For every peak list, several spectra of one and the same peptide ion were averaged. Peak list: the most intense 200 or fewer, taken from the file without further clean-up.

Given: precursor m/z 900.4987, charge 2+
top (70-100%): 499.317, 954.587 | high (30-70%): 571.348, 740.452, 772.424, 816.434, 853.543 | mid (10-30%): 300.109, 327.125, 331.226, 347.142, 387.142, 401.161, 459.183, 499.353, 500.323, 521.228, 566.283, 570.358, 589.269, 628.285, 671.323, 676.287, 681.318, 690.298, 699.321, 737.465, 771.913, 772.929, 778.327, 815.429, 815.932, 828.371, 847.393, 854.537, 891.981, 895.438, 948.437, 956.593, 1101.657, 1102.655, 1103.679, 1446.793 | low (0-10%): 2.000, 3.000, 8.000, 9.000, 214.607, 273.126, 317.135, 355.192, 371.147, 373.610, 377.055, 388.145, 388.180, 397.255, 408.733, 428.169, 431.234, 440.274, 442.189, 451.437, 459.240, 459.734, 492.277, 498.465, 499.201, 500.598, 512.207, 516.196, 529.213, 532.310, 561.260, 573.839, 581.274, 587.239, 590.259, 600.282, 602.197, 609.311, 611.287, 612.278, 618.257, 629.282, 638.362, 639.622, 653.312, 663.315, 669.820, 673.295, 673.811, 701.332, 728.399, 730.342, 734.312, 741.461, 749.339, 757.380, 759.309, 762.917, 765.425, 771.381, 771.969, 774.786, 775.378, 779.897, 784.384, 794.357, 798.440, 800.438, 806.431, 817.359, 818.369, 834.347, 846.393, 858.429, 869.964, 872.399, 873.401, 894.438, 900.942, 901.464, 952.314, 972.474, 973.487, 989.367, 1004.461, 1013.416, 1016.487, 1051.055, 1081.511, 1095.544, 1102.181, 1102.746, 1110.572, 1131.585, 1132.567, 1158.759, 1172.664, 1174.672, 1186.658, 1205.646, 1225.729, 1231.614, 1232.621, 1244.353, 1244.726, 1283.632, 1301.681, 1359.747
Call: GISPSDAAFTLGIAPALAK [99%]
Modifications: none | Calculated mass: 1798.9829 Da | Intensity explained: 42% | Backbone bonds with an ion: 11 of 18 | Order not fixed by the main ion series: G1-I2, S5-A7, G12-I13, P15-A16, L17-K19
Marked peaks: 331.23 -> y3, 499.32 -> y5, 570.36 -> y6, 740.45 -> y8, 853.54 -> y9, 954.59 -> y10, 1101.66 -> y11, 1172.66 -> y12, 771.91 -> y16++, 815.43 -> y17++, 355.19 -> b4, 628.29 -> b7, 699.32 -> b8, 846.39 -> b9, 1301.68 -> b14, 1225.73 -> y13-H2O, 762.92 -> y16-H2O++, 806.43 -> y17-H2O++, 681.32 -> b8-H2O, 828.37 -> b9-H2O, 1283.63 -> b14-H2O, 600.28 -> a7, 671.32 -> a8, 891.98 -> precursor-NH3++, 371.15 -> int PSDA, 387.14 -> int SPSD, 442.19 -> int PSDAA, 388.15 -> int SPSD 13C, 500.32 -> y5 13C, 629.28 -> b7 13C, 741.46 -> y8 13C, 815.93 -> y17++ 13C, 816.43 -> y17++ 13C2, 854.54 -> y9 13C

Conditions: The sample was prepared from Zea mays. Which fragmentation method? CID.